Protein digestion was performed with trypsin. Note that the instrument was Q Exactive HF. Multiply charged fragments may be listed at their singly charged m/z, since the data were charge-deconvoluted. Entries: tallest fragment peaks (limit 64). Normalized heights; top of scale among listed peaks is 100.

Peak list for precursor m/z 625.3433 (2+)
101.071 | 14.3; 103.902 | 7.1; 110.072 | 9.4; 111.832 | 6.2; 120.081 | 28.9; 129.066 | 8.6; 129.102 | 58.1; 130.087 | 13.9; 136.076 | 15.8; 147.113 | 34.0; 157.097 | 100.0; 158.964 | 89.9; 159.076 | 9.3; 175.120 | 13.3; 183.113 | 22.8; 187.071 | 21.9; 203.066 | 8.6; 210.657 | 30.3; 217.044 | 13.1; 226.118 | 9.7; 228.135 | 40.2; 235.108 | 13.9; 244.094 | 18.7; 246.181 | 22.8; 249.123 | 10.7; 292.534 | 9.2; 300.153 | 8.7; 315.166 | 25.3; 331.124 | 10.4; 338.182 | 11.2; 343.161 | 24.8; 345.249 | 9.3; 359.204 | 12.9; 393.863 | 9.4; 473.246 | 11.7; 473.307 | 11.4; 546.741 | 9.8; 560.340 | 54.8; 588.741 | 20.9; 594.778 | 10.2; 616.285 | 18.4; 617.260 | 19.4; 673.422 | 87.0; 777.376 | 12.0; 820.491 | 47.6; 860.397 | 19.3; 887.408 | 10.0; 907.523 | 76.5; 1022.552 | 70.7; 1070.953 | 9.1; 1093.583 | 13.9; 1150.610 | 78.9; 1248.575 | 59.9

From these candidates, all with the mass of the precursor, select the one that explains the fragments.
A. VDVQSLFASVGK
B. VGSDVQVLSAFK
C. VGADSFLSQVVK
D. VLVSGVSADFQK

C, sequence VGADSFLSQVVK. Matched b and y ion counts: 2 for A, 4 for B, 15 for C and 2 for D.

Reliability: 99%
Peak identities: 101.071 [immonium Q], 120.081 [immonium F], 129.066 [GA internal], 129.102 [a2], 130.087 [y1-NH3], 147.113 [y1], 157.097 [b2], 159.076 [AD-CO internal], 187.071 [AD internal], 203.066 [DS internal], 228.135 [b3], 235.108 [SF internal], 244.094 [GAD internal], 246.181 [y2], 315.166 [a4], 331.124 [GADS internal], 343.161 [b4], 345.249 [y3], 473.307 [y4], 560.340 [y5], 673.422 [y6], 777.376 [b8], 820.491 [y7], 907.523 [y8], 1022.552 [y9], 1093.583 [y10], 1150.610 [y11]